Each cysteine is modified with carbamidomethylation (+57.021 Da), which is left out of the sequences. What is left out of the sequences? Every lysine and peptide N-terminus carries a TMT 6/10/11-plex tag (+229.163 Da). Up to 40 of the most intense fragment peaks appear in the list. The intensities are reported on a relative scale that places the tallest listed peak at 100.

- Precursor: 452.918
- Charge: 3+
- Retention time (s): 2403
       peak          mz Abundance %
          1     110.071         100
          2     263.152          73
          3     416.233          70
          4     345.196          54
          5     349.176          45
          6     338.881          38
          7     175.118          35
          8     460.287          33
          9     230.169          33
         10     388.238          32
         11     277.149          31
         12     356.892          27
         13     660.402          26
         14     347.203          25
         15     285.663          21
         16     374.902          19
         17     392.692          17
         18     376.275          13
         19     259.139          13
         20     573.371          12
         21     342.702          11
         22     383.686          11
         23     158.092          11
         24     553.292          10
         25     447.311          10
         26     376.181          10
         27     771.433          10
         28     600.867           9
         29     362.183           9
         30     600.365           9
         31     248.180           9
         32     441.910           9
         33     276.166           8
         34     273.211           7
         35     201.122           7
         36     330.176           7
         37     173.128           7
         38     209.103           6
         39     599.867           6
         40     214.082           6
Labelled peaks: -
Match: unknown
Neutral mass: 1355.732 Da

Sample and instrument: Material from Mus musculus was analysed. Sample details: material: CD4+ T cell blasts; extract: streptavidin affinity purification; mixed: p110δ-AviTag vs control pull-down, unstimulated vs TCR-stimulated. Digestion was done with trypsin. The mass spectrometer used was Q Exactive Plus, with HCD as the fragmentation method.